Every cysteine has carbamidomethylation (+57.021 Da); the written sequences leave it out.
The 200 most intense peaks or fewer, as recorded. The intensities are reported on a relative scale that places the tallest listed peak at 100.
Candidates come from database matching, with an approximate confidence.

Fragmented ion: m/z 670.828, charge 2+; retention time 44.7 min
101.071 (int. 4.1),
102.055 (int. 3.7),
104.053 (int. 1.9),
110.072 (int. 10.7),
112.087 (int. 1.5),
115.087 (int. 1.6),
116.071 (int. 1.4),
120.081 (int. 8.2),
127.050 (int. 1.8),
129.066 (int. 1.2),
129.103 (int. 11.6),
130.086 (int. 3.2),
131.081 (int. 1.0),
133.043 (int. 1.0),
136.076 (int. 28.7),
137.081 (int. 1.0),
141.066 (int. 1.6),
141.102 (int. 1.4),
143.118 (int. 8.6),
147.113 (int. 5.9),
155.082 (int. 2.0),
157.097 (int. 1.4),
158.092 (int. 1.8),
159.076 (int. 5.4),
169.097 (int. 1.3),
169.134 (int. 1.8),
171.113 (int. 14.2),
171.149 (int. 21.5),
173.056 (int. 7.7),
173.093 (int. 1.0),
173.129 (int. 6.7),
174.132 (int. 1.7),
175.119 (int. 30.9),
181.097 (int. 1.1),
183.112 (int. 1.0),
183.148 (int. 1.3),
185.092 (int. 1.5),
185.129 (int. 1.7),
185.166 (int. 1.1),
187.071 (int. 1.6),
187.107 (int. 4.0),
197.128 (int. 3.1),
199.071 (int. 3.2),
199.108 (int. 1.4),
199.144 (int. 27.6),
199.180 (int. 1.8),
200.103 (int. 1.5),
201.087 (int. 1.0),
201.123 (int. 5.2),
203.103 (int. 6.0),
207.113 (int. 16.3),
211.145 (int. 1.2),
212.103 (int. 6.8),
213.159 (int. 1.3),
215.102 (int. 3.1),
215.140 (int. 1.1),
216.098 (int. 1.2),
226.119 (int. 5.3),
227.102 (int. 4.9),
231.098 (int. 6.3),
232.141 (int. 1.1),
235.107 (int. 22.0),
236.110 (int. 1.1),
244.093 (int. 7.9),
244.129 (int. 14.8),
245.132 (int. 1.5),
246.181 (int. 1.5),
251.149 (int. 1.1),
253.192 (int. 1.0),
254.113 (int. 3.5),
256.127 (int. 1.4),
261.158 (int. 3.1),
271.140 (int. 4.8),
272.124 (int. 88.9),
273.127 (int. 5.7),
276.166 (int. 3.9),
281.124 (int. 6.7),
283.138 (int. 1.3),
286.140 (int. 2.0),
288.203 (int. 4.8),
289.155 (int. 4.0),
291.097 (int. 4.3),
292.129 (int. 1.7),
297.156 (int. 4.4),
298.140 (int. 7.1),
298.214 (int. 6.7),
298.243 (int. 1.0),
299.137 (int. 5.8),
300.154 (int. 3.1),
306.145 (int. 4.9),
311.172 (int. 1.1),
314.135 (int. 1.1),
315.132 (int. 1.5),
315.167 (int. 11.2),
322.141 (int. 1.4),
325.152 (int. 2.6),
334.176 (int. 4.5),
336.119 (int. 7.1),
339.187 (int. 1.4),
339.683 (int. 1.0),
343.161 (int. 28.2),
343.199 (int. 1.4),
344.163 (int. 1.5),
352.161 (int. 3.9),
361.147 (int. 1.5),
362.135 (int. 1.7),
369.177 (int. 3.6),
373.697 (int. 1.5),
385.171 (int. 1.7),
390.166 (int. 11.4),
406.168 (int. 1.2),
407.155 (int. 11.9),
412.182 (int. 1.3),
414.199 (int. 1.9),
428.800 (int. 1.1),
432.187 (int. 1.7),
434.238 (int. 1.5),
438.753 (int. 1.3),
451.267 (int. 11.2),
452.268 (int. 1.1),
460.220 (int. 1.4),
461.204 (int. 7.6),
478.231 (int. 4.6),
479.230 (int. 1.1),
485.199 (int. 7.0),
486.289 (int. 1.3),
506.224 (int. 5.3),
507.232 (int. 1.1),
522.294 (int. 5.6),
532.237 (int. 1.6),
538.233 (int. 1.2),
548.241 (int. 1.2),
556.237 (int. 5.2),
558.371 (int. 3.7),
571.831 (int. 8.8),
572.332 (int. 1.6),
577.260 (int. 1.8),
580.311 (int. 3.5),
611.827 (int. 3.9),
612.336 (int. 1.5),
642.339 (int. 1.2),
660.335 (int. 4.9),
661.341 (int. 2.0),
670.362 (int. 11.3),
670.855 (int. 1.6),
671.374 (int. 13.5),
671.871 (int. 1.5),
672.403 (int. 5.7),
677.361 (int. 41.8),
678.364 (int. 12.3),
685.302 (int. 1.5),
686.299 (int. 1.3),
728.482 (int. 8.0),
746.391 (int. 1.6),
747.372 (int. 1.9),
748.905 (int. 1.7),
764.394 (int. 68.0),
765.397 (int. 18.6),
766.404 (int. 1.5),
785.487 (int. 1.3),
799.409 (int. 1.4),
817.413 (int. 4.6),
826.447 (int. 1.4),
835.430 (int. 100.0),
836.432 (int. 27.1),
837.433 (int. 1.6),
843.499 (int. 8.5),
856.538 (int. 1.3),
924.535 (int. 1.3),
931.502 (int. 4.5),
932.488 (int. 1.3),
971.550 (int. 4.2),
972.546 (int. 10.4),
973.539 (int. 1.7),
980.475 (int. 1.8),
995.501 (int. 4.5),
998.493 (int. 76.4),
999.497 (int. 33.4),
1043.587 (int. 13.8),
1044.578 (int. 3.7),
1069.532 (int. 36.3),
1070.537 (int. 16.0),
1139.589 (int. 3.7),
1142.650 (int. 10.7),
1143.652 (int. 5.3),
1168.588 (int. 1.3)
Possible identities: {"GDVAYASPEYLR": "almost certain, 99%"}
Modified residues: none; Formula: C60H89N15O20; Backbone bonds with an ion: 10 of 11; Protein match: Serine/threonine protein kinase (MXAN_1892, Q1DB36); Protein positions: 217-228; Organism: Myxococcus xanthus
Fragment assignments: 175.119 y1, 288.203 y2, 451.267 y3, 580.311 y4, 677.361 y5, 764.394 y6, 835.430 y7, 998.493 y8, 1069.532 y9, 173.056 b2, 272.124 b3, 343.161 b4, 506.224 b5, 577.260 b6, 158.092 y1-NH3, 434.238 y3-NH3, 660.335 y5-NH3, 747.372 y6-NH3, 373.697 y6-H2O²⁺, 817.413 y7-H2O, 980.475 y8-H2O, 254.113 b3-H2O, 325.152 b4-H2O, 244.129 a3, 315.167 a4, 478.231 a5, 131.081 int(AS-CO), 141.066 int(AS-H2O), 143.118 int(VA-CO), 157.097 int(SP-CO), 159.076 int(AS), 171.113 int(VA), 185.092 int(SP), 187.107 int(DV-CO), 199.108 int(PE-CO), 207.113 int(AY-CO), 215.102 int(DV), 227.102 int(PE), 235.107 int(AY), 256.127 int(ASP), 286.140 int(DVA), 306.145 int(AYA), 314.135 int(SPE), 322.141 int(YAS), 334.176 int(VAY), 385.171 int(ASPE), 390.166 int(PEY), 102.055 immonium E, 112.087 immonium R-NH3, 136.076 immonium Y, 137.081 immonium Y 13C, 236.110 int(AY) 13C, 245.132 a3 13C, 273.127 b3 13C, 344.163 b4 13C, 452.268 y3 13C, 479.230 a5 13C, 507.232 b5 13C, 661.341 y5-NH3 13C, 678.364 y5 13C, 765.397 y6 13C, 766.404 y6 13C2, 836.432 y7 13C, 837.433 y7 13C2, 999.497 y8 13C, 1070.537 y9 13C

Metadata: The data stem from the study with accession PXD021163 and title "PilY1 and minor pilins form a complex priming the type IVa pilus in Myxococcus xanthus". Organism of origin: Myxococcus xanthus DK 1622. enzyme=trypsin. Measured on Q Exactive.